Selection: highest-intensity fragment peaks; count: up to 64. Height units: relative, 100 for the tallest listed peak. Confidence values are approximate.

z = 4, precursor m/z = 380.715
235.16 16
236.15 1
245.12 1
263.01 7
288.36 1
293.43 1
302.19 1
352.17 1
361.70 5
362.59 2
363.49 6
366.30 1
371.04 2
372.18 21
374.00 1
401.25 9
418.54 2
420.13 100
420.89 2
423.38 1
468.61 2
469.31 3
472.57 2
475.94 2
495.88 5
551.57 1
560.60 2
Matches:
1) DFGLHDLHIALLR	confident, 99%
Chemical formula: C70H110N20O18
Intensity explained: 72%
Backbone bonds with an ion: 4 of 12
Neutral mass: 1518.831 Da
Residues whose order the peaks leave open: D1-F2, G3-L4, H5-L7, H8-A10, L11-R13
Fragment assignments:
235.16 16 a2
236.15 1 ?
245.12 1 ?
263.01 7 b2
288.36 1 ?
293.43 1 ?
302.19 1 ?
352.17 1 ?
361.70 5 y6(2+)
362.59 2 ?
363.49 6 y9(3+)
366.30 1 ?
371.04 2 ?
372.18 21 ?
374.00 1 ?
401.25 9 y3
418.54 2 ?
420.13 100 y11(3+)
420.89 2 ?
423.38 1 ?
468.61 2 ?
469.31 3 ?
472.57 2 ?
475.94 2 ?
495.88 5 ?
551.57 1 ?
560.60 2 ?

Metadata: Species in the dataset: Bathymodiolus thermophilus and Bathymodiolus azoricus. Sample details: material: gill tissue. Protease: trypsin. Fragment m/z values are accurate only to about 0.5.